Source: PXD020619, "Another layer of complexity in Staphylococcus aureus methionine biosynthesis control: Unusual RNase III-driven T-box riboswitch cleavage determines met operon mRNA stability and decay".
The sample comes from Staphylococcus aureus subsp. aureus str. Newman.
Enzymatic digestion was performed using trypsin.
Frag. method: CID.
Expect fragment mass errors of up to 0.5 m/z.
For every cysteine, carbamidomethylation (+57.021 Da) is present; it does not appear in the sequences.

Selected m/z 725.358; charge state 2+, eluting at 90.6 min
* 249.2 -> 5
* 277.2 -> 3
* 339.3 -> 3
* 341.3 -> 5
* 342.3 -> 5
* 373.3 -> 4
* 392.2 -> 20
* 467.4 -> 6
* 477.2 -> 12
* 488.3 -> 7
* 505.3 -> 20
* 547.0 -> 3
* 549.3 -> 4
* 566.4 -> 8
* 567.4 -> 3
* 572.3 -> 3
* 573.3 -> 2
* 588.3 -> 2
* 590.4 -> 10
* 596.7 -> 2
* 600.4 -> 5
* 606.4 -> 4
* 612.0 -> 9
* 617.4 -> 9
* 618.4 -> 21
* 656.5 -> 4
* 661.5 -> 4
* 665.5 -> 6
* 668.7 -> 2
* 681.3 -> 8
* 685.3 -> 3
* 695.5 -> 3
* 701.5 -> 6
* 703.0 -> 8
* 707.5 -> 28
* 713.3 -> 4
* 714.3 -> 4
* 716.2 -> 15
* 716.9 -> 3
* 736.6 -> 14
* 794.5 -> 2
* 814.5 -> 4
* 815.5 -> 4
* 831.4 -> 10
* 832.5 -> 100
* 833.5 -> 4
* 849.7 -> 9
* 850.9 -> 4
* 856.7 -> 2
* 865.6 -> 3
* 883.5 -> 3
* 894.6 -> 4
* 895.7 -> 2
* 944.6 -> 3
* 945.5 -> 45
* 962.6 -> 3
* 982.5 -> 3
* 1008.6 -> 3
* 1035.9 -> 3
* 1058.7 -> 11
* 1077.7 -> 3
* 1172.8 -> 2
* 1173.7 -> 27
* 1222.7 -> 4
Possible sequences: {"YLDLITNEDSTR(+10)": "very strong, 99%"}
Formula: C55[13C]6H98N12[15N]4O24
Matched intensity: 62%
Cleavages seen: 7 of 11
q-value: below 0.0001
Precursor neutral mass: 1448.701 Da
Order taken from the database: Y1-L2, T6-N7, S10-R12
Peak identities:
249.2: a2
277.2: b2
373.3: y3
392.2: b3
477.2: a4
488.3: y4
505.3: b4
590.4: a5
600.4: b5-H2O
617.4: y5
618.4: b5
701.5: b6-H2O
713.3: y6-H2O
714.3: y6-NH3
716.2: prec-H2O^2
814.5: y7-H2O
832.5: y7
833.5: b7
945.5: y8
962.6: b8
1058.7: y9
1077.7: b9
1173.7: y10